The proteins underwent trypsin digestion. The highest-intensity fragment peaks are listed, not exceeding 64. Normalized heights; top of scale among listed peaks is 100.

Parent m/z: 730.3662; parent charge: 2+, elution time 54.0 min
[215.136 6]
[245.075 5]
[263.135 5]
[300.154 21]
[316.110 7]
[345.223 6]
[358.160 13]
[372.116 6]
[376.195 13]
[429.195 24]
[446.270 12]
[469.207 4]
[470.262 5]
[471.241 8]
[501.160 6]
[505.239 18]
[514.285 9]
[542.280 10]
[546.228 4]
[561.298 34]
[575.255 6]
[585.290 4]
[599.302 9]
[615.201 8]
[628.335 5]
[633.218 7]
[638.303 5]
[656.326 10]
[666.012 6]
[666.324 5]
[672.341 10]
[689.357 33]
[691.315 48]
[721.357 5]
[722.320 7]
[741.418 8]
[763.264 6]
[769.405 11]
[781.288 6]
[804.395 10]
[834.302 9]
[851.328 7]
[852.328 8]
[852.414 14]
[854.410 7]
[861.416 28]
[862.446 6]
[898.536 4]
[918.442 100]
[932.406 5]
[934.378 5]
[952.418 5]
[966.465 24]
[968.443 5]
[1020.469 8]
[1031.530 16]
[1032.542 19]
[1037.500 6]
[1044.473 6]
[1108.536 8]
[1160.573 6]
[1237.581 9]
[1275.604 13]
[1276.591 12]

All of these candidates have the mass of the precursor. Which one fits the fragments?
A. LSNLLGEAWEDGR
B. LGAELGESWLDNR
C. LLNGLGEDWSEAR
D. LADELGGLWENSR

D. Matched ions (b and y): 0 for A, 0 for B, 0 for C and 16 for D.

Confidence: 0.99
Fragment ions: y3 +NSR 376.195; y4 +E 505.239; y5 +W 691.315; y6 +L 804.395; y7 +G 861.416; y8 +G 918.442; y9 +L 1031.530; y10 +E 1160.573; y11 +D 1275.604; y11 2+ 638.303; b3 +LAD 300.154; b4 +E 429.195; b5 +L 542.280; b6 +G 599.302; b7 +G 656.326; b8 +L 769.405; a5 514.285; a8 741.418; parent-H2O 2+ 721.357; internal DE 245.075; internal DEL 358.160; y9 13C 1032.542